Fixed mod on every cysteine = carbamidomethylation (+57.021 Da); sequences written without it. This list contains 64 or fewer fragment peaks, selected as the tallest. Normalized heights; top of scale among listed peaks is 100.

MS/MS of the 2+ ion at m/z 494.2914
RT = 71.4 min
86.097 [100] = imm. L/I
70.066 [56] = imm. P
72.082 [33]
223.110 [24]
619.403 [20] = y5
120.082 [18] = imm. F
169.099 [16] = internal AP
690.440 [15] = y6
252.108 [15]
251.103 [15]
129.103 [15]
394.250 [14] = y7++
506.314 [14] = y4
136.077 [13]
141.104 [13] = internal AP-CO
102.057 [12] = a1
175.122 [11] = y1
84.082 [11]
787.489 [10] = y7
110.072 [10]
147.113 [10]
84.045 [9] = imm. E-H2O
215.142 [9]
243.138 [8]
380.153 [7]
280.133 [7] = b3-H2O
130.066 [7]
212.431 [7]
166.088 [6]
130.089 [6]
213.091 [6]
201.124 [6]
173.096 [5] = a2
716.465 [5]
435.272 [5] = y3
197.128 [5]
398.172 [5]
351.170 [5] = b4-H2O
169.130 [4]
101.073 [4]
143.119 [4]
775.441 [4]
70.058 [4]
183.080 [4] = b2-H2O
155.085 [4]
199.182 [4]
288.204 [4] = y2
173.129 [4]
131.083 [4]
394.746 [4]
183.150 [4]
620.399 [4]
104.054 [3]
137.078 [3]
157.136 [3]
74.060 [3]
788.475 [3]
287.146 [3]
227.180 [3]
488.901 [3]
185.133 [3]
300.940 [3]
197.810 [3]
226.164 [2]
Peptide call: EAPALAFLR
Match probability: 0.99
Modifications: none
Molecular formula: C46H74N12O12
Theoretical neutral mass: 986.5549 Da
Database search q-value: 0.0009
Observed mass: 986.568 Da
Specificity: one end was not made by the enzyme
Order not fixed by the main ion series: E1-A2

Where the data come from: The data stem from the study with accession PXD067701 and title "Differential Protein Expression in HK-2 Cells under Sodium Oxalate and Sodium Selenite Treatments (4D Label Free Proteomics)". Species: Homo sapiens. Sample conditions: strain: HK-2; material: cells. Enzyme: trypsin. The fragmentation method was HCD, and the measurements were made on Q Exactive.